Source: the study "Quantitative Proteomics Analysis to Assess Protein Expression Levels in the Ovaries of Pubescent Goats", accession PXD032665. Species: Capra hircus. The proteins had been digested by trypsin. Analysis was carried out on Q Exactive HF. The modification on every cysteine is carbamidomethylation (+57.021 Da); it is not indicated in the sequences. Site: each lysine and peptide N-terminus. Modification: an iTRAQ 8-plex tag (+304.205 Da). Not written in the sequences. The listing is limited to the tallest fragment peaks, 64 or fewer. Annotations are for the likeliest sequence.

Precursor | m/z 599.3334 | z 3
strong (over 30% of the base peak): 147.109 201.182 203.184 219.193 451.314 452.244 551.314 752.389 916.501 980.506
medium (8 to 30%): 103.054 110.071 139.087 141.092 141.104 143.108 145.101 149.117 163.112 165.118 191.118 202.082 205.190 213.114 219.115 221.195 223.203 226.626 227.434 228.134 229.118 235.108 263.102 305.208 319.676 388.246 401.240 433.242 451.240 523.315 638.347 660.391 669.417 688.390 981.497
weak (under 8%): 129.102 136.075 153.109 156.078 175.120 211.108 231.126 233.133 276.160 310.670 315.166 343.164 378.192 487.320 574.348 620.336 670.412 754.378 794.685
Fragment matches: [(315.166, "internal-SNL"), (451.314, "y1"), (452.244, "b1"), (487.320, "b2-CH4SO"), (523.315, "a2"), (551.314, "b2"), (574.348, "b3-CH4SO"), (620.336, "b3-H2O"), (638.347, "b3"), (669.417, "y3"), (688.390, "b4-CH4SO"), (752.389, "b4"), (916.501, "b6-CH4SO"), (980.506, "b6")]
Peptide call: M[Oxidation]VSNLDFAFK (firm, 99%)
Modified residues: oxidation on M1
Elemental formula: C68[13C]14H130N18[15N]2O22S
Theoretical neutral mass: 1794.9800 Da
Share of listed intensity explained: 40%
Backbone bonds with an ion: 7 of 9
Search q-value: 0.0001
Protein match: Beta-hexosaminidase (HEXA, A0A8C2PIQ2)
Residues: 506-515
Order not shown by the fragments: L5-D6, A8-F9